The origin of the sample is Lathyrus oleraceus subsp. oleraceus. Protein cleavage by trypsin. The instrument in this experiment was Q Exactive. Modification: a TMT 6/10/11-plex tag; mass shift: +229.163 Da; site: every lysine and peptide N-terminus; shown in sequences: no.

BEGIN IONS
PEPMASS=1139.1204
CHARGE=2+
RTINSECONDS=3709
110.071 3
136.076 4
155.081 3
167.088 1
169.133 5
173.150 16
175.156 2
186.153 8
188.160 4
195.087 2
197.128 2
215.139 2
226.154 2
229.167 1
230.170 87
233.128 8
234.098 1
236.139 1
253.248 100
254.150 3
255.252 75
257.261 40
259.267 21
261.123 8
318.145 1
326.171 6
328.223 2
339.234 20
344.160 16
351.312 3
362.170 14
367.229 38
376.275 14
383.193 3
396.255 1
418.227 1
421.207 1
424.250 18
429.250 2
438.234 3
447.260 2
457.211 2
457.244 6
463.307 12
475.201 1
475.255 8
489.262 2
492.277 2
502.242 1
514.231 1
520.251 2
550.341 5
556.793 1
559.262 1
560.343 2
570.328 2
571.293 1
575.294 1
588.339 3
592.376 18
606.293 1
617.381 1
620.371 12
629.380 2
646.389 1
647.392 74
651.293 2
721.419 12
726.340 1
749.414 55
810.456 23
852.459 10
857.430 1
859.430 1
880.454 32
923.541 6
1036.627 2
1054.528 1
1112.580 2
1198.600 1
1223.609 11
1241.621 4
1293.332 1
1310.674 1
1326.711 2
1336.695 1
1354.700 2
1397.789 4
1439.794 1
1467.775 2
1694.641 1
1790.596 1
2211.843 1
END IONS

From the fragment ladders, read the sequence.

The precursor, m/z 1139.1204 with charge state 2+, has neutral mass 2276.226 Da.

y series, C-terminal residue first, counted from water plus a proton (19.018):
y1 376.275: +357.257 = K(+229.16)
y2 463.307: +87.032 = S
y3 550.341: +87.034 = S
y4 647.392: +97.051 = P
y5 810.456: +163.064 = Y
y6 923.541: +113.085 = L/I
y7 1036.627: +113.086 = L/I
y(n) 1397.789: +361.162 = an open gap
From the end of the y ladder to the whole peptide (MH+): 879.44 = an open gap

With a proton (1.007) as the starting point, the b ladder from the N-terminus reads:
b1 367.229: +366.222 = H with the terminal +229.16
b2 424.250: +57.021 = G
b4 620.371: +196.121 = a gap that fits P + V (order open)
b5 749.414: +129.043 = E
b6 880.454: +131.040 = M
b(n) 1241.621: +361.167 = an open gap
b(n) 1354.700: +113.079 = L/I
b(n) 1467.775: +113.075 = L/I

Partial sequence: HG[gap 196.121]EM[gap 361.167]LLYPSSK. Read L as L or I.

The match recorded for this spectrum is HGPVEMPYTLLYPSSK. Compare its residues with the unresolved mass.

196.121 = PV (calculated 196.121)
361.167 = PYT (calculated 361.164)
The whole peptide comes to 2276.228 Da, against 2276.226 measured.

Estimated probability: 99%
Explained peaks: 230.170: tag ion, 647.392: y4, 749.414: b5, 367.229: b1, 880.454: b6, 810.456: y5, 339.234: a1, 592.376: a4, 424.250: b2, 344.160: internal PYT-18, 362.170: internal PYT, 376.275: y1, 721.419: a5, 620.371: b4, 463.307: y2, 1223.609: b9-18, 852.459: a6, 475.255: internal PYTL, 326.171: internal PVE, 923.541: y6, 550.341: y3, 136.076: imm. Y, 1397.789: y10, 1241.621: b9, 254.150: internal GPV, 383.193: internal GPVE, 588.339: internal PYTLL, 110.071: imm. H, 1354.700: b10, 457.211: internal PVEM, 1326.711: a10, 629.380: y4-18, 1036.627: y7, 328.223: internal TLL, 1467.775: b11, 1439.794: a11, 396.255: a2, 1336.695: b10-18